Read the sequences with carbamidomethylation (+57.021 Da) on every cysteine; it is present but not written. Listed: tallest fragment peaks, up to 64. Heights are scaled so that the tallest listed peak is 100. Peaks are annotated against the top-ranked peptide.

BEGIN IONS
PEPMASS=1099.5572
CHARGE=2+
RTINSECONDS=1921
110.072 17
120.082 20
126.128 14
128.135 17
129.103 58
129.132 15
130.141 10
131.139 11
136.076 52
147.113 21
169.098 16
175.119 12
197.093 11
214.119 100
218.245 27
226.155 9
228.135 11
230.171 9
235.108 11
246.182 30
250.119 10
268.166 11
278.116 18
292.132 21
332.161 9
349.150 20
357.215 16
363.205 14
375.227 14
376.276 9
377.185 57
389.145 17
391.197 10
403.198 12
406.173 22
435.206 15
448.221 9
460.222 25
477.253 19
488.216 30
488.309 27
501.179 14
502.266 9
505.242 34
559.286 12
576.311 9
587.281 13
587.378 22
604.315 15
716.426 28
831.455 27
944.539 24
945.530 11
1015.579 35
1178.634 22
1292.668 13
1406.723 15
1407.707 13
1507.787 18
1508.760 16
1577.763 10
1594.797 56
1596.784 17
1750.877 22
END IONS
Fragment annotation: y1-H2O 129.103, Y immonium 136.076, y1 147.113, b2-NH3 197.093, b2 214.119, int. AGV 228.135, int. YA 235.108, y2 246.182, int. NY-CO 250.119, int. NY 278.116, int. YAG 292.132, int. NYA 349.150, y3-H2O 357.215, y3 375.227, b3 377.185, int. YAGV 391.197, int. NYAG 406.173, b4 448.221, a5 477.253, b5-NH3 488.216, y4 488.309, b5 505.242, a6 576.311, b6-NH3 587.281, y5 587.378, b6 604.315, y6 716.426, y7 831.455, y8 944.539, y8 isotope 945.530, y9 1015.579, y10 1178.634, y11 1292.668, y12 1406.723, y12 isotope 1407.707, y13 1507.787, y14-NH3 1577.763, y14 1594.797, y16 1750.877
Proposed sequence: VNYAGVSTNNYALDEVLEVK (confident, 99%)
Chemical formula: C97H152N24O34
Theoretical neutral mass: 2197.0903 Da
Matched intensity: 73%
Bond coverage: 18 of 19
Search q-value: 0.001
Precursor neutral mass: 2197.100 Da

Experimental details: Species sampled: Zea mays. Qualitative survey of lysine malonylation in maize young leaves. Leaf protein pooled from three plants was digested, fractionated and enriched with an anti-malonyllysine antibody, then analysed by LC-MS/MS to map malonylation sites; there is no comparison between conditions. The sample: strain: Qingnong-11; material: young leaves; time: four-leaf stage; setting: greenhouse, 25 °C; extract: anti-malonyllysine antibody enrichment of tryptic peptides. Digestion was done with trypsin. Note that the data were acquired on Q Exactive Plus with HCD fragmentation.